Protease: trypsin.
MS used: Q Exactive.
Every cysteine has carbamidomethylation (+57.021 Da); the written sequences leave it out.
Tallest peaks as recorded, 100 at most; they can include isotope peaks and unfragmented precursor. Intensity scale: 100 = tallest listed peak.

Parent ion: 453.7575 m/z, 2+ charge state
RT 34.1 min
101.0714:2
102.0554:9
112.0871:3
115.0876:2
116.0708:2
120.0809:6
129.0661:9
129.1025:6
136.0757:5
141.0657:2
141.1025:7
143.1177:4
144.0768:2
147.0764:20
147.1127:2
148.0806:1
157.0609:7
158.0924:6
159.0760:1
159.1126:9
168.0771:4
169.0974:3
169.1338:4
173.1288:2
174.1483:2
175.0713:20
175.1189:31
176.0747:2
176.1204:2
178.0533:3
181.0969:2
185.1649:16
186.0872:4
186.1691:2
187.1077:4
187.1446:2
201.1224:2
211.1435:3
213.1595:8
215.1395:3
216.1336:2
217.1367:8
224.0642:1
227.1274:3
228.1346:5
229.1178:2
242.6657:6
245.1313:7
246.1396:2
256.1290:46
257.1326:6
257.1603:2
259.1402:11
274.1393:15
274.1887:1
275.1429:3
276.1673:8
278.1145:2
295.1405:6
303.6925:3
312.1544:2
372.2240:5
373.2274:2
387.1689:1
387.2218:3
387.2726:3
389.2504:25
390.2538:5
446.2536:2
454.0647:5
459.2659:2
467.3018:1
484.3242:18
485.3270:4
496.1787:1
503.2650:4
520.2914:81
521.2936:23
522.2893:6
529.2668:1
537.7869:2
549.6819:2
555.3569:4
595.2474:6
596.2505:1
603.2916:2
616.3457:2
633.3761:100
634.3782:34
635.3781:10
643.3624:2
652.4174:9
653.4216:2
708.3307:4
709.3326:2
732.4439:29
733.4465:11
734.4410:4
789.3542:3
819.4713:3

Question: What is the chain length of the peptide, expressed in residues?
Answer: It has 8 residues.

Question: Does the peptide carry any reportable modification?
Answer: No.

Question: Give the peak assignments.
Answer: 112.0871 R-NH3 immonium, 147.0764 a2+, 148.0806 a2+ iso1, 157.0609 b2-H2O+, 158.0924 y1-NH3+, 159.1126 SV-CO internal, 169.0974 SV-H2O internal, 175.0713 b2+, 175.1189 y1+, 176.0747 b2+ iso1, 176.1204 y1+ iso1, 185.1649 VL-CO internal, 186.1691 VL-CO internal iso1, 187.1077 SV internal, 187.1446 IT-CO internal, 213.1595 VL internal, 215.1395 IT internal, 217.1367 LM-CO internal, 245.1313 LM internal, 256.1290 b3-H2O+, 257.1326 b3-H2O+ iso1, 259.1402 y2-NH3+, 274.1393 b3+, 275.1429 b3+ iso1, 276.1673 y2+, 372.2240 y3-NH3+, 373.2274 y3-NH3+ iso1, 387.2218 b4+, 389.2504 y3+, 390.2538 y3+ iso1, 459.2659 LMIT internal, 503.2650 y4-NH3+, 520.2914 y4+, 521.2936 y4+ iso1, 616.3457 y5-NH3+, 633.3761 y5+, 634.3782 y5+ iso1, 635.3781 y5+ iso2, 732.4439 y6+, 733.4465 y6+ iso1, 819.4713 y7+

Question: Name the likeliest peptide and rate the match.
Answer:
- SSVLMITR, probability 99%

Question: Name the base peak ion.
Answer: m/z 633.3761: y5+, the last 5 residues (LMITR), charge 1+.